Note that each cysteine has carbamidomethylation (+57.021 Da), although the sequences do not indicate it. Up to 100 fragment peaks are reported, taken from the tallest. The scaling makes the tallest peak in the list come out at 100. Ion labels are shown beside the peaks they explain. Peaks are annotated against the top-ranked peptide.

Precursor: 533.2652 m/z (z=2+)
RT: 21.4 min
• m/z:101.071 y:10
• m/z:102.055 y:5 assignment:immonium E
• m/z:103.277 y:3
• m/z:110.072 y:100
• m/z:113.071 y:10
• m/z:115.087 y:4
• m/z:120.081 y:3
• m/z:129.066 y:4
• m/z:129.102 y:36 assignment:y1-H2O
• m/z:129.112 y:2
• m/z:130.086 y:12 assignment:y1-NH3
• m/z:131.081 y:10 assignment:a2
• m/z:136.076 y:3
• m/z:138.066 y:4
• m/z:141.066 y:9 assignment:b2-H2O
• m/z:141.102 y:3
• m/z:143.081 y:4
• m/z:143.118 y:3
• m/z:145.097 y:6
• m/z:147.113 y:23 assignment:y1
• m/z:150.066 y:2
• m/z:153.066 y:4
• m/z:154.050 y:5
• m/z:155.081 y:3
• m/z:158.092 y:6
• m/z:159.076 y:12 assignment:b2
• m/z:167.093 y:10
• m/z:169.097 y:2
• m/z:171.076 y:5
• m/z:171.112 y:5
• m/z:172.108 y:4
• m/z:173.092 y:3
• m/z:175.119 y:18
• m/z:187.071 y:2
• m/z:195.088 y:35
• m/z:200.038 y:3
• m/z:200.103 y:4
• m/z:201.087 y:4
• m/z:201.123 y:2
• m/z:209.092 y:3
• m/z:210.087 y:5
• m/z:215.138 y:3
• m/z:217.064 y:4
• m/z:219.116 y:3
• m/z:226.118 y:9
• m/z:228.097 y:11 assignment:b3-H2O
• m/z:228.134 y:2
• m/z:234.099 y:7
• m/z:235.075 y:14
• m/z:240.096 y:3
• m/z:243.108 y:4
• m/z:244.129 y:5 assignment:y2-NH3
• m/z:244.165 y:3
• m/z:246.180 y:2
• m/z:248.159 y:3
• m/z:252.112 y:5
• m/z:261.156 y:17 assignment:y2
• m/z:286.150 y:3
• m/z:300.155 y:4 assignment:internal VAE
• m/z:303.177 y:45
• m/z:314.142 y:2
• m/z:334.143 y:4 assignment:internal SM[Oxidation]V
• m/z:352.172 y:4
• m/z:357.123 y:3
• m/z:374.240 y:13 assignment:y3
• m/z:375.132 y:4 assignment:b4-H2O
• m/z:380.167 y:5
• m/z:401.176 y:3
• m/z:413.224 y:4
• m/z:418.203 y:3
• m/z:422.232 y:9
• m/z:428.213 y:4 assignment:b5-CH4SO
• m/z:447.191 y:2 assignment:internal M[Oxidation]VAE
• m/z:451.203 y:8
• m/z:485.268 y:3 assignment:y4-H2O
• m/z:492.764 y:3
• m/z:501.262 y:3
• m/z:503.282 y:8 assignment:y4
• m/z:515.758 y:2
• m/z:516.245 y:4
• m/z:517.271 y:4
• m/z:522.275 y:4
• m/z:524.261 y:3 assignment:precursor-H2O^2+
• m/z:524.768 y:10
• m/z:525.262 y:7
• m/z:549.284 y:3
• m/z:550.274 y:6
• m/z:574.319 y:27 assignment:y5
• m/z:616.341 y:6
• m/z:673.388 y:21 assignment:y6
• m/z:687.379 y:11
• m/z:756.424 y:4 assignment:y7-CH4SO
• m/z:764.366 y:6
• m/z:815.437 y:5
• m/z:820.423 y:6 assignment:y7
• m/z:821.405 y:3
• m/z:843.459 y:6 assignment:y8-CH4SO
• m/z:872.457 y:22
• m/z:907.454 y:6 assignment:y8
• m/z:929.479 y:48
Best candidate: GTSM[Oxidation]VAELNK - 99%
Modifications: oxidation on M4; Protein match: Fructose-bisphosphate aldolase (D9Q98_002570, A0A9D4TTS5); Taxon: Chlorella vulgaris; Neutral mass: 1064.516 Da; Residues whose order the peaks leave open: G1-T2
Probably co-isolated: HGGQAVVDGAR, 2+, precursor 533.77. Ions: y1 = 175.12, b2 = 195.09, y3 = 303.18, b4 = 380.17, y4 = 418.20, b5 = 451.20, y5 = 517.27, b6 = 550.27, y6 = 616.34, y7 = 687.38, b8 = 764.37, y8 = 815.44, y9 = 872.46, y10 = 929.48

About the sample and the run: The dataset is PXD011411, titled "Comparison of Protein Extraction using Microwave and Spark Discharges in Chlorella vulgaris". Material from Chlorella vulgaris was analysed. The sample: material: whole cells; treatment: spark discharge; extract: pellet; time: directly processed. Proteins were cut into peptides with trypsin. Instrument and fragmentation method: Q Exactive, HCD.